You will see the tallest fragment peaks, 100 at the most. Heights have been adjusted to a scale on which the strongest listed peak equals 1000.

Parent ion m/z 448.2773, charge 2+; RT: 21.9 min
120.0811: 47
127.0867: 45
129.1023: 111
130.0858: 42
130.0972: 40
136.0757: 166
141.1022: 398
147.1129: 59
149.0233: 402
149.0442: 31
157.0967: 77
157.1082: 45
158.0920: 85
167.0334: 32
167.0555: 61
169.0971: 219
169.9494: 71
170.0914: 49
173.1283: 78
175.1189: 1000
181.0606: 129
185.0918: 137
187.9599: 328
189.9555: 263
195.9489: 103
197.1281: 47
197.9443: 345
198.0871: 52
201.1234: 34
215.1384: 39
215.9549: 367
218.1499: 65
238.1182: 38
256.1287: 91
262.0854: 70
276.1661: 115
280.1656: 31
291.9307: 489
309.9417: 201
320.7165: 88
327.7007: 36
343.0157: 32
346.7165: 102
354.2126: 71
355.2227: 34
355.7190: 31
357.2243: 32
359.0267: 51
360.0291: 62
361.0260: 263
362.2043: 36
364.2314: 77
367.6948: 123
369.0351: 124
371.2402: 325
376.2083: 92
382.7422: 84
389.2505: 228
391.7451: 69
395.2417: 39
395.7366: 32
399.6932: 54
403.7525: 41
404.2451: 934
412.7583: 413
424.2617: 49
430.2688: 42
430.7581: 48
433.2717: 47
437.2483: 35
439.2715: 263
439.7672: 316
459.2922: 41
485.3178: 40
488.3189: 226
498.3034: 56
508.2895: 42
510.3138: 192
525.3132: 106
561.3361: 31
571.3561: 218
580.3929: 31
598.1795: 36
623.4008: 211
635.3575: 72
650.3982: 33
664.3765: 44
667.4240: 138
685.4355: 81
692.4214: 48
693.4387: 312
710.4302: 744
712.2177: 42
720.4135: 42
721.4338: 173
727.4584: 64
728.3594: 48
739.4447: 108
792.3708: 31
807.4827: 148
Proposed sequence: APSIRPVR
Confidence in the match: firm, 98%
Close rivals: none
PTMs: none | Chemical formula: C39H70N14O10 | Monoisotopic mass: 894.5399 Da | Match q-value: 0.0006 | Protein match: guanylate cyclase (PTSG_09824, F2UP57) | Location: 117-124 | Organism: Salpingoeca rosetta
Matched peaks: {"175.1189": "y1", "404.2451": "y7-NH3(2+)", "710.4302": "y6-NH3", "412.7583": "y7(2+)", "141.1022": "a2", "371.2402": "y3", "439.7672": "prec-NH3(2+)", "693.4387": "a7", "439.2715": "prec-H2O(2+)", "169.0971": "b2", "623.4008": "y5-NH3", "510.3138": "y4-NH3", "721.4338": "b7", "807.4827": "y7-NH3", "185.0918": "int(PS)", "525.3132": "b5", "256.1287": "b3", "320.7165": "y5(2+)", "158.0920": "y1-NH3", "173.1283": "int(SI-CO)", "364.2314": "y6(2+)", "157.0967": "int(PS-CO)", "354.2126": "y3-NH3", "727.4584": "y6", "197.1281": "int(PV)", "157.1082": "y1-H2O", "508.2895": "b5-NH3", "403.7525": "y7-H2O(2+)", "238.1182": "b3-H2O", "355.2227": "y6-H2O(2+)", "201.1234": "int(SI)", "650.3982": "int(PSIRPV)", "357.2243": "int(SIR)", "355.7190": "y6-NH3(2+)"}

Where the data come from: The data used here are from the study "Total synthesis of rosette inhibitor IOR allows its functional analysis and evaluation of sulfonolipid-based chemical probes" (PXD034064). Proteins were digested with trypsin.